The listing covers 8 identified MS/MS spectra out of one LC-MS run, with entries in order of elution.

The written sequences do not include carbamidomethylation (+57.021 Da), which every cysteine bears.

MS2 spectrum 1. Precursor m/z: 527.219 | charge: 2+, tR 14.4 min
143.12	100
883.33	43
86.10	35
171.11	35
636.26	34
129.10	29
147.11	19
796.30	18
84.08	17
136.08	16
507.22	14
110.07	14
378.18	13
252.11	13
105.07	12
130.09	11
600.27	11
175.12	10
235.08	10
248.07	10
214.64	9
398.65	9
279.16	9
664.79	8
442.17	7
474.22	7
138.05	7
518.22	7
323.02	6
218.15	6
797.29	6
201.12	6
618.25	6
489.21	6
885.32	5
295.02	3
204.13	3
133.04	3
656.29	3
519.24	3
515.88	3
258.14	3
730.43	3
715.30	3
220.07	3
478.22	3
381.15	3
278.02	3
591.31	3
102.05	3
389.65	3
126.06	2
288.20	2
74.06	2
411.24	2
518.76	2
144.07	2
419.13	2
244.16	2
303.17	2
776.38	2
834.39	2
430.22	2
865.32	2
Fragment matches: 143.12 = a2 | 883.33 = y7 | 86.10 = imm(L/I) | 171.11 = b2 | 636.26 = y5 | 129.10 = y1-H2O | 147.11 = y1 | 796.30 = y6 | 84.08 = imm(K-NH3) | 507.22 = y4 | 378.18 = y3 | 130.09 = y1-NH3 | 248.07 = internal SC | 398.65 = y6++ | 442.17 = y7++ | 518.22 = precursor-H2O++ | 218.15 = y2 | 201.12 = y2-NH3 | 618.25 = y5-H2O | 489.21 = y4-H2O | 133.04 = imm(C(cam)) | 258.14 = b3 | 220.07 = internal SC-CO | 102.05 = imm(E) | 389.65 = y6-H2O++ | 865.32 = y7-H2O
Match: GLSCEECAK (secure)

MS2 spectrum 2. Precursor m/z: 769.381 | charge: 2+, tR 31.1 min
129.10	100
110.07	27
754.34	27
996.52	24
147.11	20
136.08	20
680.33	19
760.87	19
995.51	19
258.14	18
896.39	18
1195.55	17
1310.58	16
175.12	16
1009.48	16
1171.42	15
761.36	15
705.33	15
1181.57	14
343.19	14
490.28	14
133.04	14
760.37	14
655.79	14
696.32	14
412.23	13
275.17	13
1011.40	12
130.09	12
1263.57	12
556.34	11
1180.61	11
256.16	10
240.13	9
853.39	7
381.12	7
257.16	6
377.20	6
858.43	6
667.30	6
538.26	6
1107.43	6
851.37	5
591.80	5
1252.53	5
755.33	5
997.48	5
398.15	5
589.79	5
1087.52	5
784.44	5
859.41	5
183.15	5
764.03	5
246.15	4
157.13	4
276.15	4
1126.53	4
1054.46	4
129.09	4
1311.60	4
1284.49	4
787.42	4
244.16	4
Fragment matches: 129.10 = y1-H2O | 110.07 = imm(H) | 147.11 = y1 | 680.33 = y5 | 760.87 = precursor-NH3++ | 258.14 = y2-NH3 | 896.39 = y7 | 1195.55 = y9 | 1310.58 = y10 | 1009.48 = y8 | 705.33 = y11++ | 343.19 = b3 | 760.37 = precursor-H2O++ | 655.79 = y10++ | 696.32 = b11++ | 412.23 = y3 | 275.17 = y2 | 130.09 = y1-NH3 | 1263.57 = b10 | 257.16 = y2-H2O | 858.43 = b7 | 1126.53 = b9
Match: KVDWLTDHMHQK (secure)

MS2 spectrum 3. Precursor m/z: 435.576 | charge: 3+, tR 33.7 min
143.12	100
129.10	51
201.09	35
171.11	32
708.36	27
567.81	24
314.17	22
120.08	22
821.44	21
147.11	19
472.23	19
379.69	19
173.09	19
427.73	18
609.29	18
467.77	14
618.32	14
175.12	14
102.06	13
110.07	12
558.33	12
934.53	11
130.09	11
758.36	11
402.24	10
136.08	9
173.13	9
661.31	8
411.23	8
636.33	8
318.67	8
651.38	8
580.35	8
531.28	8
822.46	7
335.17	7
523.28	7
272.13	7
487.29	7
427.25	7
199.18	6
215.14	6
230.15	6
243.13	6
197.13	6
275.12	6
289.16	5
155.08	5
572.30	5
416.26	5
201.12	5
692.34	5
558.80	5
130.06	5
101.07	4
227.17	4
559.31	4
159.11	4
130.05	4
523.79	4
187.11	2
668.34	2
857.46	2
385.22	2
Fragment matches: 143.12 = a2 | 129.10 = y1-H2O | 201.09 = internal AE | 171.11 = b2 | 708.36 = y6 | 567.81 = y10++ | 314.17 = internal AEL | 821.44 = y7 | 147.11 = y1 | 472.23 = y4 | 173.09 = internal AE-CO | 609.29 = y5 | 467.77 = y8++ | 102.06 = imm(E) | 110.07 = imm(H) | 934.53 = y8 | 130.09 = y1-NH3 | 411.23 = y7++ | 335.17 = y3 | 523.28 = y9-H2O++ | 427.25 = internal AELL | 199.18 = internal LL-CO | 215.14 = internal EL-CO | 243.13 = internal EL | 275.12 = internal HH | 558.80 = y10-H2O++ | 227.17 = internal LL
Match: AVAELLVHHGMK (secure)

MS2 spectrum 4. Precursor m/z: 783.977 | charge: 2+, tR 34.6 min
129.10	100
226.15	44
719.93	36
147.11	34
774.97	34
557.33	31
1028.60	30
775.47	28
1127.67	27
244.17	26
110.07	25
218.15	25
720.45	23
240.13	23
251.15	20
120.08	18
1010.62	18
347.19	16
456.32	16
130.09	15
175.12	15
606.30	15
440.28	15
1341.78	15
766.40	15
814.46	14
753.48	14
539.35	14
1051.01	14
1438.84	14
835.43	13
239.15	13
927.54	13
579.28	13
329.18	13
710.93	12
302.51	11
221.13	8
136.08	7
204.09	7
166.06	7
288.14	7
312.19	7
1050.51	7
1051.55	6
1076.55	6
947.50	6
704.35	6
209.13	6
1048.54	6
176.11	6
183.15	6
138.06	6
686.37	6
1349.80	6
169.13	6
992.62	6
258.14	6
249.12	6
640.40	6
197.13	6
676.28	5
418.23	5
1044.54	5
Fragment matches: 129.10 = y1-H2O | 226.15 = b2 | 719.93 = y13++ | 147.11 = y1 | 774.97 = precursor-H2O++ | 557.33 = y5 | 1028.60 = y9 | 775.47 = precursor-NH3++ | 1127.67 = y10 | 218.15 = y2 | 240.13 = internal KE-H2O | 1010.62 = b9 | 347.19 = y3 | 130.09 = y1-NH3 | 440.28 = b4 | 1341.78 = y12 | 814.46 = y7 | 753.48 = b7 | 539.35 = b5 | 1438.84 = y13 | 927.54 = y8 | 329.18 = y3-H2O | 710.93 = b13++ | 312.19 = internal PTI | 209.13 = b2-NH3 | 686.37 = y6 | 1349.80 = b12 | 992.62 = b9-H2O | 258.14 = internal KE | 640.40 = b6
Match: KPTIVTIKEPIEAK (secure)

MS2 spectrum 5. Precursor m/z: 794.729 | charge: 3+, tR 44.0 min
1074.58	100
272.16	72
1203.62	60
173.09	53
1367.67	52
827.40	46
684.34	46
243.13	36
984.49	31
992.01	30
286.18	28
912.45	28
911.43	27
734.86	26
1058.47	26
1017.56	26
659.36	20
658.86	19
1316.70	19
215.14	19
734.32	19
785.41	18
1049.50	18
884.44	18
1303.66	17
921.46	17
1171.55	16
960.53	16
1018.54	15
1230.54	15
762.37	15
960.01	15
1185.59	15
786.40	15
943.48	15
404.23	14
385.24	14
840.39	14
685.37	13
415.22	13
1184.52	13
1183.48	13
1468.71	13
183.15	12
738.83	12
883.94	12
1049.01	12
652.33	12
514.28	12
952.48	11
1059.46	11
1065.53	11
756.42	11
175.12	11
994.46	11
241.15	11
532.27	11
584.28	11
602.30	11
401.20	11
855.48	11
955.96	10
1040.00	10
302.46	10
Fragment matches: 173.09 = b2 | 1367.67 = y12 | 827.40 = y15++ | 684.34 = y12++ | 984.49 = y19++ | 286.18 = b3 | 912.45 = y17++ | 911.43 = y8 | 734.86 = y13++ | 1058.47 = y9 | 1049.50 = y20++ 13C | 884.44 = y16++ 13C | 1303.66 = y12-CH4SO | 1171.55 = y10 | 786.40 = b9 | 840.39 = y7 | 415.22 = b4 | 1468.71 = y13 | 883.94 = y16++ | 1049.01 = y20++ | 952.48 = y19-CH4SO++ | 532.27 = y4 | 955.96 = y18++ | 1040.00 = y20-H2O++
Match: TALEGSGLGQTPVIM[Oxidation]AGNHEQQK (secure)
Apparently also in the isolation window: TGLLEGGGSAEVELKK, charge 2, m/z 794.43; its peaks: 272.16 = b3 | 385.24 = b4 | 514.28 = b5 | 1017.56 = y10 | 1074.58 = y11 | 1203.62 = y12 | 1316.70 = y13

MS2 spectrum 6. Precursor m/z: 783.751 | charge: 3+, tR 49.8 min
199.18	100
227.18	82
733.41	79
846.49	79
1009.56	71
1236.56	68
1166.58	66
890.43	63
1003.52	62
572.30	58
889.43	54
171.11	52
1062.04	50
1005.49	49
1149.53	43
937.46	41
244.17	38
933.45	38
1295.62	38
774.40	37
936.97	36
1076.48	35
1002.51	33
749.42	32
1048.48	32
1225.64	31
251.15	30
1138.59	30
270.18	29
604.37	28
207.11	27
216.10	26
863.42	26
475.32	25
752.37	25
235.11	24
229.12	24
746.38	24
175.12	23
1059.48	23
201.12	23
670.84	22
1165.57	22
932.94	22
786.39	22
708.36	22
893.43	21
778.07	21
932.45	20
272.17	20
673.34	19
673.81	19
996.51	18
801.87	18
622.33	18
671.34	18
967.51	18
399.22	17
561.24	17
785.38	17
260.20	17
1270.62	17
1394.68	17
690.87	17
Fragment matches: 199.18 = a2 | 227.18 = b2 | 733.41 = y6 | 846.49 = y7 | 1009.56 = y8 | 1062.04 = y17++ | 1005.49 = y16++ | 936.97 = y15++ | 1225.64 = y10 | 1138.59 = y9 | 604.37 = y5 | 863.42 = y14++ | 475.32 = y4 | 752.37 = b12++ | 670.84 = b11++ | 708.36 = y17+++ | 778.07 = precursor-NH3+++ | 260.20 = y2
Match: IILHFKEDQSEYLEESKIK (secure)

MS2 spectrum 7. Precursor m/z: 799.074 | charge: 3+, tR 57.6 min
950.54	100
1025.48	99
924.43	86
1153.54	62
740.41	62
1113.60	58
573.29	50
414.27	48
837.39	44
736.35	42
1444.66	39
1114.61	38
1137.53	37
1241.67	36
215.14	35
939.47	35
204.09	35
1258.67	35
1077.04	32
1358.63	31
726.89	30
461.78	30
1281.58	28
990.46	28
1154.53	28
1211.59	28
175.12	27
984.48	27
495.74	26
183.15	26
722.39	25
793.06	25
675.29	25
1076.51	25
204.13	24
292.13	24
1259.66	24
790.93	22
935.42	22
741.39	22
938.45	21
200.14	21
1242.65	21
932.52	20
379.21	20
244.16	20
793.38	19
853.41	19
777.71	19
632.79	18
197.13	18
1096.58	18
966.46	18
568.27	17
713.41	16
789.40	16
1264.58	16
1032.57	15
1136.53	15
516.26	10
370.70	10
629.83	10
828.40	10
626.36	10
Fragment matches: 414.27 = y4 | 1137.53 = b9 | 1258.67 = y12 | 990.46 = b8 | 495.74 = b8++ | 793.06 = precursor-H2O+++ | 204.13 = y2 | 853.41 = b7 | 966.46 = y17++ | 713.41 = y7 | 1032.57 = y10 | 629.83 = y12++
Match: YTAKPYEHFPEYGVAEVPIGK (probable)
Apparently also in the isolation window: ELNLRNPIYQQTSTYGHFGR, charge 3, m/z 798.74; its peaks: 175.12 = y1 | 379.21 = y3 | 516.26 = y4 | 573.29 = y5 | 626.36 = b5 | 837.39 = y7 | 924.43 = y8 | 1025.48 = y9 | 1113.60 = b9 | 1153.54 = y10 | 1281.58 = y11

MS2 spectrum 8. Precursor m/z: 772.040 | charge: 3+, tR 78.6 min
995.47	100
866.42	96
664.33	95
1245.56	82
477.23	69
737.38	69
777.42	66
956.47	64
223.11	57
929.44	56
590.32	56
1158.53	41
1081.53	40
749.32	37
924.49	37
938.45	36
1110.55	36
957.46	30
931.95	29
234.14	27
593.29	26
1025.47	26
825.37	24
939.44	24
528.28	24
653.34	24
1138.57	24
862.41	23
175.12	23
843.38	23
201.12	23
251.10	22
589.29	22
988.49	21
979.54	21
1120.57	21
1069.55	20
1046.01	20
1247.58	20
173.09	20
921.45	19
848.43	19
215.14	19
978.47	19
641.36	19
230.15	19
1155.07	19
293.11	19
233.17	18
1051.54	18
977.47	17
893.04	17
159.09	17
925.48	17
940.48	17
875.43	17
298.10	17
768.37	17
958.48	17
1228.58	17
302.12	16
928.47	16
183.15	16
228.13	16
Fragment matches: 995.47 = y8 | 866.42 = y7 | 1245.56 = y10 | 477.23 = y4 | 737.38 = y6 | 956.47 = b9 | 223.11 = internal SY-CO | 590.32 = y5 | 1158.53 = y9 | 938.45 = b9-H2O | 234.14 = y2 | 825.37 = b8-H2O | 939.44 = b9-NH3 | 1138.57 = b11-H2O | 843.38 = b8 | 201.12 = internal IS | 251.10 = internal SY | 1069.55 = b10 | 173.09 = a2 | 293.11 = internal YE | 1051.54 = b10-H2O | 298.10 = b3-H2O | 928.47 = a9 | 228.13 = internal LN
Match: EADLNKDGLISYEEFLNESK (secure)
Apparently also in the isolation window: SDGM[Oxidation]LFPDKATLYICGIEDR, charge 3, m/z 773.03; its peaks: 175.12 = y1 | 589.29 = y5 | 749.32 = y6 | 862.41 = y7 | 1025.47 = y8

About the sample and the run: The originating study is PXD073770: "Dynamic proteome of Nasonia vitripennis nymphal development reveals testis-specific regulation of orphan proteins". The sample was prepared from Nasonia vitripennis. Enzyme: trypsin. What were the spectra measured on? Q Exactive HF.